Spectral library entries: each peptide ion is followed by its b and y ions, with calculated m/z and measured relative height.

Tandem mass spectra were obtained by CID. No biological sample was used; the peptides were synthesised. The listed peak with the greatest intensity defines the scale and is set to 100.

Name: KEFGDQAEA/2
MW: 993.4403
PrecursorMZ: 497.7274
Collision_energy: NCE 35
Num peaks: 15
219.098 3 y(2)
258.145 4 b(2)
290.135 2 y(3)
353.164 1 b(6) 2+
388.682 9 b(7) 2+
405.213 8 b(3)
418.193 5 y(4)
453.204 100 b(8) 2+
462.235 13 b(4)
577.262 7 b(5)
590.242 4 y(6)
705.320 7 b(6)
737.310 5 y(7)
776.357 14 b(7)
905.400 12 b(8)

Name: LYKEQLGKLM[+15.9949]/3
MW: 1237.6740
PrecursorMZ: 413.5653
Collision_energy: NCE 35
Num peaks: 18
166.053 11 y(1)
267.650 1 b(4) 2+
277.155 8 b(2)
279.137 3 y(2)
289.173 4 y(5) 2+
331.679 3 b(5) 2+
353.202 4 y(6) 2+
388.221 7 b(6) 2+
405.250 13 b(3)
407.232 2 y(3)
464.254 29 y(4)
481.771 73 y(8) 2+
534.292 3 b(4)
537.321 7 b(9) 2+
563.302 100 y(9) 2+
577.338 9 y(5)
662.351 10 b(5)
834.439 3 y(7)

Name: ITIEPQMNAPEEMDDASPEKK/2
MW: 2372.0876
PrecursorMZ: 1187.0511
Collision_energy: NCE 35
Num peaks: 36
457.266 2 b(4)
501.303 12 y(4)
554.318 2 b(5)
588.335 3 y(5)
659.372 8 y(6)
682.377 4 b(6)
688.306 2 y(12) 2+
774.399 12 y(7)
780.846 2 y(14) 2+
813.417 7 b(7)
846.366 7 y(15) 2+
889.426 4 y(8)
910.396 1 y(16) 2+
927.460 5 b(8)
958.922 100 y(17) 2+
998.498 13 b(9)
1020.467 13 y(9)
1023.443 3 y(18) 2+
1079.985 14 y(19) 2+
1095.550 4 b(10)
1113.998 14 b(20) 2+
1130.509 10 y(20) 2+
1149.509 7 y(10)
1224.593 2 b(11)
1353.635 3 b(12)
1375.605 72 y(12)
1446.642 19 y(13)
1484.676 2 b(13)
1560.685 20 y(14)
1599.703 3 b(14)
1691.725 12 y(15)
1714.730 8 b(15)
1785.767 4 b(16)
1819.784 2 y(16)
1872.799 5 b(17)
1916.836 23 y(17)

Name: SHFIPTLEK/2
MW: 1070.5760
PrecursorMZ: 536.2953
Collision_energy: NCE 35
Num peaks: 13
225.098 45 b(2)
276.155 2 y(2)
372.167 27 b(3)
389.239 1 y(3)
485.251 14 b(4)
490.287 1 y(4)
492.779 11 y(8) 2+
587.340 27 y(5)
683.351 1 b(6)
700.424 31 y(6)
796.435 3 b(7)
847.492 100 y(7)
925.478 6 b(8)

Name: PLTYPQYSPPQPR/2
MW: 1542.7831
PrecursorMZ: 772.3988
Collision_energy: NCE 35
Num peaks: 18
272.172 4 y(2)
312.192 7 b(3)
475.255 12 b(4)
497.283 3 y(4)
535.275 17 y(9) 2+
594.336 49 y(5)
616.807 10 y(10) 2+
667.330 3 y(11) 2+
681.368 20 y(6)
700.366 2 b(6)
844.431 9 y(7)
863.430 6 b(7)
950.462 17 b(8)
972.490 4 y(8)
1069.542 100 y(9)
1232.606 10 y(10)
1272.626 6 b(11)
1333.654 10 y(11)

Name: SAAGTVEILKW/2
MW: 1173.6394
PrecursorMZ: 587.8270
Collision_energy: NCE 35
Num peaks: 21
205.097 27 y(1)
230.114 2 b(3)
287.135 1 b(4)
333.192 30 y(2)
388.183 3 b(5)
446.276 9 y(3)
473.274 1 y(8) 2+
485.782 9 b(10) 2+
487.251 5 b(6)
508.792 10 y(9) 2+
544.311 4 y(10) 2+
559.360 12 y(4)
616.294 4 b(7)
688.403 12 y(5)
729.378 12 b(8)
787.471 9 y(6)
842.462 41 b(9)
888.519 3 y(7)
945.540 7 y(8)
970.557 100 b(10)
1016.578 8 y(9)

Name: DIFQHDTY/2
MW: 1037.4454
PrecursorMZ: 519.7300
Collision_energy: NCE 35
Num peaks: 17
182.081 61 y(1)
229.118 36 b(2)
283.129 13 y(2)
332.140 3 y(5) 2+
376.187 5 b(3)
378.669 53 b(6) 2+
398.156 4 y(3)
405.674 34 y(6) 2+
429.193 33 b(7) 2+
462.217 1 y(7) 2+
504.245 7 b(4)
535.215 17 y(4)
641.304 8 b(5)
663.273 12 y(5)
756.331 19 b(6)
810.342 93 y(6)
857.379 100 b(7)

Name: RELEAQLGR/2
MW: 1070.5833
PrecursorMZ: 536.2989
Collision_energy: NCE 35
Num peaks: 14
175.119 4 y(1)
286.151 3 b(2)
345.224 2 y(3)
399.235 2 b(3)
473.283 2 y(4)
528.278 100 b(4)
544.320 18 y(5)
599.315 4 b(5)
673.363 4 y(6)
727.373 13 b(6)
786.447 11 y(7)
840.457 9 b(7)
897.479 13 b(8)
915.489 15 y(8)